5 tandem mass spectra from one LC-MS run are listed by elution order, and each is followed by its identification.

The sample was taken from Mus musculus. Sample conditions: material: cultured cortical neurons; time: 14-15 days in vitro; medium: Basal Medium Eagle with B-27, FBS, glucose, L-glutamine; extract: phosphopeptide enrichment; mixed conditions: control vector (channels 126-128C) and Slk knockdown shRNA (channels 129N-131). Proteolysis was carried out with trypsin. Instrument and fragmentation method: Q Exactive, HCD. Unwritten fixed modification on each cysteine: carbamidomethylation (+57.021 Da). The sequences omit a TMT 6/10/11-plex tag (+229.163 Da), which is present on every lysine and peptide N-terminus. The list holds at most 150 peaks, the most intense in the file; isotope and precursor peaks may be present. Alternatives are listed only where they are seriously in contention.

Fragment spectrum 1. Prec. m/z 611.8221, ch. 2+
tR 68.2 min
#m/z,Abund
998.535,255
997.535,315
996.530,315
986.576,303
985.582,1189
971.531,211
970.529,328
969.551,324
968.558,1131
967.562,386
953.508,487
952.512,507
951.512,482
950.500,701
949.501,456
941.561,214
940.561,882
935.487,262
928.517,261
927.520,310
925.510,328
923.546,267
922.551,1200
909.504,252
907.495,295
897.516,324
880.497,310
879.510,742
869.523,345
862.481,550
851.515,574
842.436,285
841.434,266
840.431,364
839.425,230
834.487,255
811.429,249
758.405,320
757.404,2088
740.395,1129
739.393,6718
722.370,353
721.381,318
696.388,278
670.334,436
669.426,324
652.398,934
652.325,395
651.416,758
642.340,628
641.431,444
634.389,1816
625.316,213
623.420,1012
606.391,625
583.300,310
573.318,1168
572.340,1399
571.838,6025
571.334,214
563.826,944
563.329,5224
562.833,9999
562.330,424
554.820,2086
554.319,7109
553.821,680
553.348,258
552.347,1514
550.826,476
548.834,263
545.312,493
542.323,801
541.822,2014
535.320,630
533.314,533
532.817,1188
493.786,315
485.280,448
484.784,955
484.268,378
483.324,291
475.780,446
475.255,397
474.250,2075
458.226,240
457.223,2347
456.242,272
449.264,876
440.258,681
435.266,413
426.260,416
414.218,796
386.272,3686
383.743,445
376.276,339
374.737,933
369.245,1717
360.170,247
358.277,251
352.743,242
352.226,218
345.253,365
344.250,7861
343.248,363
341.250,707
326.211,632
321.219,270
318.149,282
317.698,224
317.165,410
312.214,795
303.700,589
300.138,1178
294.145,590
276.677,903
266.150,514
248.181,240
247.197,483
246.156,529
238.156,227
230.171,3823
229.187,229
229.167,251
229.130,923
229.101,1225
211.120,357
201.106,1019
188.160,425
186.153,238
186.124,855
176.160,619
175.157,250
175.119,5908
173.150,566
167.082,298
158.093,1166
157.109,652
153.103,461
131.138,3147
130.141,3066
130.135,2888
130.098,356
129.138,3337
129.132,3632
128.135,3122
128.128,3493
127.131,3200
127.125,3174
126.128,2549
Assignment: RPS(ph)VPMAR
Confidence: secure, 99%
Other contenders: none
Molecular formula: C46[13C]4H89N15[15N]O15PS | Precursor mass error: +3.3 ppm | Cleavages seen: 6 of 7 | Source protein: Tubulin polyglutamylase complex subunit 1 (Tpgs1, Q99MS8) | Protein positions: 277-284 | Organism: Mus musculus
Labelled peaks:
126.13 tag reporter
127.13 tag reporter
127.13 tag reporter
128.13 tag reporter
128.14 tag reporter
129.13 tag reporter
129.14 tag reporter
130.14 tag reporter
130.14 tag reporter
131.14 tag reporter
157.11 y1-H2O
158.09 y1-NH3
175.12 y1
229.13 y2-NH3
230.17 intact tag
246.16 y2
300.14 PMA internal
326.21 b4-H3PO4^2+
358.28 a1
360.17 y3-NH3
374.74 b5-H3PO4^2+
386.27 b1
440.26 b6-H3PO4^2+
456.24 y4-H2O
457.22 y4-NH3
458.23 y4-NH3 isotope
474.25 y4
475.26 y4 isotope
475.78 b7-H3PO4^2+
483.32 b2
552.35 b3-H3PO4
553.35 b3-H3PO4 isotope
562.83 precursor-H3PO4^2+
573.32 y5
642.34 y6-H3PO4
651.42 b4-H3PO4
739.39 y7-H3PO4
740.40 y7-H3PO4 isotope
879.51 b6-H3PO4

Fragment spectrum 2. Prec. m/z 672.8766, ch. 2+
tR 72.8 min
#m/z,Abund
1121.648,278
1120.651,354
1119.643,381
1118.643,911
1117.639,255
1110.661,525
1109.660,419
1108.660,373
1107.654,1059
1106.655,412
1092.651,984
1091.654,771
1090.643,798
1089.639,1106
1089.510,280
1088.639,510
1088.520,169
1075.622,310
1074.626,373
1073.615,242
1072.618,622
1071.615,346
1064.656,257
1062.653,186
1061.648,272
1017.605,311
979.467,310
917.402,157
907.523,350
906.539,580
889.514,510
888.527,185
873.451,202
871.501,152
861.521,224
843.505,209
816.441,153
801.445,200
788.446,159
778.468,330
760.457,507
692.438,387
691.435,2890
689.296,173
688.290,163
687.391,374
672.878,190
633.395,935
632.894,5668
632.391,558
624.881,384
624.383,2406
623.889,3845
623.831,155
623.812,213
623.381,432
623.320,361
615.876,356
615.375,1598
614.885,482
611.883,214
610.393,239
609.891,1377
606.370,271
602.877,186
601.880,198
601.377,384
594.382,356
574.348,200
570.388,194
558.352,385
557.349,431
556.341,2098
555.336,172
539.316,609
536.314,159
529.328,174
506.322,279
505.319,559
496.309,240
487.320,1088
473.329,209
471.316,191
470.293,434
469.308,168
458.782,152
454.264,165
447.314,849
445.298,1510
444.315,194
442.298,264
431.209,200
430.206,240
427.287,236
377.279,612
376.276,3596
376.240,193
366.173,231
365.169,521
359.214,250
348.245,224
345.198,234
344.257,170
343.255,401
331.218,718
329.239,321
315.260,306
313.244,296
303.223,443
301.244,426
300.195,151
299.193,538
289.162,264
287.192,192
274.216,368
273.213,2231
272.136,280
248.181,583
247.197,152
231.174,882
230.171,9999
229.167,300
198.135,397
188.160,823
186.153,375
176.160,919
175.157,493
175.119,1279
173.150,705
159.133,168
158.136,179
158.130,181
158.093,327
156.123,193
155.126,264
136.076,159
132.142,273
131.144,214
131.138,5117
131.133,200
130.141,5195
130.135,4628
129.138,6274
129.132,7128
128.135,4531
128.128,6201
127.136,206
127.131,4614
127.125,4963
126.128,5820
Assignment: TRS(ph)PFAK
Confidence: secure, 99%
Other contenders: none
Molecular formula: C52[13C]8H100N13[15N]2O17P | Precursor mass error: +1.3 ppm | Cleavages seen: 6 of 6 | Source protein: Rab11 family-interacting protein 2 (Rab11fip2, G3XA57) | Protein positions: 160-166 | Organism: Mus musculus
Labelled peaks:
126.13 tag reporter
127.13 tag reporter
127.13 tag reporter
127.14 tag reporter
128.13 tag reporter
128.14 tag reporter
129.13 tag reporter
129.14 tag reporter
130.14 tag reporter
130.14 tag reporter
131.13 tag reporter
131.14 tag reporter
131.14 tag reporter
132.14 tag reporter isotope
230.17 intact tag
231.17 intact tag isotope
303.22 a1
331.22 b1
376.28 y1
377.28 y1 isotope
447.31 y2
458.78 y6-H3PO4^2+
469.31 b2-H2O
470.29 b2-NH3
487.32 b2
556.34 b3-H3PO4
557.35 b3-H3PO4 isotope
594.38 y3
623.89 precursor-H3PO4^2+
672.88 precursor^2+
691.44 y4
692.44 y4 isotope
760.46 y5-H3PO4
871.50 b6-H3PO4

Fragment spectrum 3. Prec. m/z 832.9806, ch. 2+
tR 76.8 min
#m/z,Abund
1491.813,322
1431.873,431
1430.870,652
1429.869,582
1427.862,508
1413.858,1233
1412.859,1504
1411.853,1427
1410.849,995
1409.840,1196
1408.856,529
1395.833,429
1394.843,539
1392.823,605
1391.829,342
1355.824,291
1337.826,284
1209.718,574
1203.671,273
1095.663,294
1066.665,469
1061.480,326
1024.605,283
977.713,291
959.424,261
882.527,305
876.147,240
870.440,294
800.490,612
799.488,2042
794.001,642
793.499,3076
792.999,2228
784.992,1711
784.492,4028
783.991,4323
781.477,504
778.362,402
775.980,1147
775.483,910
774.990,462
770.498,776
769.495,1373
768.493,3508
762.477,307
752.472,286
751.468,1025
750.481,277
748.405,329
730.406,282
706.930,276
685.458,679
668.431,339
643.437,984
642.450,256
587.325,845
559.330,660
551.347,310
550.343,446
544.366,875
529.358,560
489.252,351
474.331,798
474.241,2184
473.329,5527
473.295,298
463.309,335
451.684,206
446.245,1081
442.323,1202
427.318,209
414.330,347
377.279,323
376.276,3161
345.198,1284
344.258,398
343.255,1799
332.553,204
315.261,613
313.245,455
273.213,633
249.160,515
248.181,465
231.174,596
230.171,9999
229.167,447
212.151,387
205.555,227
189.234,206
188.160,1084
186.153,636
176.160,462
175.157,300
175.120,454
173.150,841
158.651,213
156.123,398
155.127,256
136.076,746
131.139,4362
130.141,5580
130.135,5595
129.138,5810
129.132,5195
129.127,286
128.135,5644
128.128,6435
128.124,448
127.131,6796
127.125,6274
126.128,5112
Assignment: LVSRT(ph)PGTAPK
Confidence: secure, 99%
Other contenders: none
Molecular formula: C65[13C]8H128N17[15N]2O22P | Precursor mass error: +2.3 ppm | Cleavages seen: 8 of 10 | Source protein: Immunoglobulin-like domain-containing receptor 2 (Ildr2, B5TVM2) | Protein positions: 528-538 | Organism: Mus musculus
Labelled peaks:
126.13 tag reporter
127.13 tag reporter
127.13 tag reporter
128.12 tag reporter
128.13 tag reporter
128.14 tag reporter
129.13 tag reporter
129.13 tag reporter
129.14 tag reporter
130.14 tag reporter
130.14 tag reporter
131.14 tag reporter
230.17 intact tag
231.17 intact tag isotope
315.26 a1
343.26 b1
344.26 b1 isotope
376.28 y1
377.28 y1 isotope
414.33 a2
442.32 b2
473.33 y2
474.33 y2 isotope
529.36 b3
544.37 y3
668.43 b4-NH3
685.46 b4
768.49 b5-H3PO4
769.50 b5-H3PO4 isotope
770.50 b5-H3PO4 2nd isotope
781.48 y6-H2O
783.99 precursor-H3PO4^2+
784.49 precursor-H3PO4^2+ isotope
784.99 precursor-H3PO4^2+ 2nd isotope
799.49 y6
800.49 y6 isotope
882.53 y7-H3PO4

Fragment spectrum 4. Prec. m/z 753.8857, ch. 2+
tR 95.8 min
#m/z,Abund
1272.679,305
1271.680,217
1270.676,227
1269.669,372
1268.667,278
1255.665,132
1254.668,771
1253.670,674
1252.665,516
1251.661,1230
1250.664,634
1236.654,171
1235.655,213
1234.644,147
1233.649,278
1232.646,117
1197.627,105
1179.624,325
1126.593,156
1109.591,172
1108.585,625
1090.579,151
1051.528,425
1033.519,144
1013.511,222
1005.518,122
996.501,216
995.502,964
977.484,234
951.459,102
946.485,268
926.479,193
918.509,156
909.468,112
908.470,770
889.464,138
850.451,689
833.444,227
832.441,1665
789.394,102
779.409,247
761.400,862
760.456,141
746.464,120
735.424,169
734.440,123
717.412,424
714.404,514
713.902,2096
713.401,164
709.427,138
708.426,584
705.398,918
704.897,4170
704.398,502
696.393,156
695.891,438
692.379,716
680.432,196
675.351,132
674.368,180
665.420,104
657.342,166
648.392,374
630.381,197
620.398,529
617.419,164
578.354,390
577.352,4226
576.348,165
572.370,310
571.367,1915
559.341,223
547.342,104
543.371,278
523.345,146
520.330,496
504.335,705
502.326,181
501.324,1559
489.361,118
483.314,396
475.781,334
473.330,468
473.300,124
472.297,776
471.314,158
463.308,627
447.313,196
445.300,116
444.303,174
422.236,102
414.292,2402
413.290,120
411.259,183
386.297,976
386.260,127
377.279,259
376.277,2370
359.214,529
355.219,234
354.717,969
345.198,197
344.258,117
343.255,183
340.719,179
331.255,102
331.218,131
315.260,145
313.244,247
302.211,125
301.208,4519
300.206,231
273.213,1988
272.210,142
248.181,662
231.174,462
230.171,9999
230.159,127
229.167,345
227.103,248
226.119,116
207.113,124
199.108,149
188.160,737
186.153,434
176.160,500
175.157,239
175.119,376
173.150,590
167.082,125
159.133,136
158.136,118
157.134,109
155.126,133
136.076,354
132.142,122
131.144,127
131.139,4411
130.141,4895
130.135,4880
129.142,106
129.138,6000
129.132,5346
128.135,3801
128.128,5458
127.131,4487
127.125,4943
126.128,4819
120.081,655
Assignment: ALSFS(ph)DGGSK
Confidence: secure, 99%
Other contenders: none
Molecular formula: C57[13C]8H106N13[15N]2O23P | Precursor mass error: +2.4 ppm | Cleavages seen: 9 of 9 | Source protein: Leucine zipper putative tumor suppressor 1 (Lzts1, P60853) | Protein positions: 229-238 | Organism: Mus musculus
Labelled peaks:
120.08 imm(F)
126.13 tag reporter
127.13 tag reporter
127.13 tag reporter
128.13 tag reporter
128.14 tag reporter
129.13 tag reporter
129.14 tag reporter
129.14 tag reporter
130.14 tag reporter
130.14 tag reporter
131.14 tag reporter
131.14 tag reporter
132.14 tag reporter isotope
230.17 intact tag
231.17 intact tag isotope
273.21 a1
301.21 b1
302.21 b1 isotope
376.28 y1
377.28 y1 isotope
386.30 a2
414.29 b2
445.30 y2-H2O
463.31 y2
473.33 a3
483.31 b3-H2O
501.32 b3
502.33 b3 isotope
520.33 y3
559.34 y4-H2O
577.35 y4
578.35 y4 isotope
620.40 a4
630.38 b4-H2O
648.39 b4
674.37 y5-H2O
675.35 y5-NH3
692.38 y5
704.90 precursor-H3PO4^2+
705.40 precursor-H3PO4^2+ isotope
717.41 b5-H3PO4
761.40 y6-H3PO4
832.44 b6-H3PO4
833.44 b6-H3PO4 isotope
889.46 b7-H3PO4
908.47 y7-H3PO4
909.47 y7-H3PO4 isotope
946.49 b8-H3PO4
995.50 y8-H3PO4
996.50 y8-H3PO4 isotope
1033.52 b9-H3PO4
1108.59 y9-H3PO4
1109.59 y9-H3PO4 isotope

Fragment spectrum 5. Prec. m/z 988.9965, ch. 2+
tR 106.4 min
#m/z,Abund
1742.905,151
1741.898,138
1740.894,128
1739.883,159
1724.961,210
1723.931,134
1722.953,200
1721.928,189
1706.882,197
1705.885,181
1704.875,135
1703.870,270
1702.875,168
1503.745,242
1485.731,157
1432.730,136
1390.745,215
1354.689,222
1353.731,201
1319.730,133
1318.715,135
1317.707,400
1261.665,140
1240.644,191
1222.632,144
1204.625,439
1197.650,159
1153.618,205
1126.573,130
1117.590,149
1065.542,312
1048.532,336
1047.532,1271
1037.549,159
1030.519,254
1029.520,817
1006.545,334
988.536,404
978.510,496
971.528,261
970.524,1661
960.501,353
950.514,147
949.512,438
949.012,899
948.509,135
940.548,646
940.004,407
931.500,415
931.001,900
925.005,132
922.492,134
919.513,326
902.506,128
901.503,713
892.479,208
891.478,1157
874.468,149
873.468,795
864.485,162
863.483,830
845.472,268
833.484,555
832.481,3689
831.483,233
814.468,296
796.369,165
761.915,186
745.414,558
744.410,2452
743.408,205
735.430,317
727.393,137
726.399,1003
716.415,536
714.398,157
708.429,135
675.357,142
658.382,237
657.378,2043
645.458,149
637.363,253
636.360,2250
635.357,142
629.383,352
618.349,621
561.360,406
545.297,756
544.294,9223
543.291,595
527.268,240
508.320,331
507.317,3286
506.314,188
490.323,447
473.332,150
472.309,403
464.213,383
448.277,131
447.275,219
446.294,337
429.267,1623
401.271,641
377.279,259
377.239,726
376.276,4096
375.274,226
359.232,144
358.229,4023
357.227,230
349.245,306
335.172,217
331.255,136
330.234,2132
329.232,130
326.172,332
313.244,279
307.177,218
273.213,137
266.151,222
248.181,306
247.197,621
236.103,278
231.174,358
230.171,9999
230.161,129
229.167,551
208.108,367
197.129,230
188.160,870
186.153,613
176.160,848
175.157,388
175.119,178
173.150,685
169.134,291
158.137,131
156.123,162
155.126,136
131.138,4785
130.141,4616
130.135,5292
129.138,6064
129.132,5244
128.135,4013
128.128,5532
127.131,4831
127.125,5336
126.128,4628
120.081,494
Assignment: QADLSFSS(ph)PVEMK
Confidence: probable, 95%
Other contenders: none
Molecular formula: C78[13C]8H140N17[15N]2O29PS | Precursor mass error: +2.7 ppm | Cleavages seen: 12 of 12 | Source protein: Heterogeneous nuclear ribonucleoproteins C1/C2 (Hnrnpc, Q9Z204) | Protein positions: 225-237 | Organism: Mus musculus
Labelled peaks:
120.08 imm(F)
126.13 tag reporter
127.13 tag reporter
127.13 tag reporter
128.13 tag reporter
128.14 tag reporter
129.13 tag reporter
129.14 tag reporter
130.14 tag reporter
130.14 tag reporter
131.14 tag reporter
169.13 PV-CO internal
197.13 PV internal
230.17 intact tag
231.17 intact tag isotope
326.17 PVE internal
330.23 a1
358.23 b1
359.23 b1 isotope
376.28 y1
377.28 y1 isotope
401.27 a2
429.27 b2
507.32 y2
508.32 y2 isotope
527.27 b3-NH3
544.29 b3
545.30 b3 isotope
618.35 y3-H2O
629.38 a4
636.36 y3
637.36 y3 isotope
657.38 b4
658.38 b4 isotope
716.42 a5
726.40 b5-H2O
735.43 y4
744.41 b5
745.41 b5 isotope
814.47 y5-H2O
832.48 y5
833.48 y5 isotope
863.48 a6
864.49 a6 isotope
873.47 b6-H2O
874.47 b6-H2O isotope
891.48 b6
892.48 b6 isotope
901.50 y6-H3PO4
902.51 y6-H3PO4 isotope
940.00 precursor-H3PO4^2+
950.51 a7
960.50 b7-H2O
978.51 b7
1047.53 b8-H3PO4
1048.53 b8-H3PO4 isotope
1222.63 y9-H3PO4
1503.75 b12-H3PO4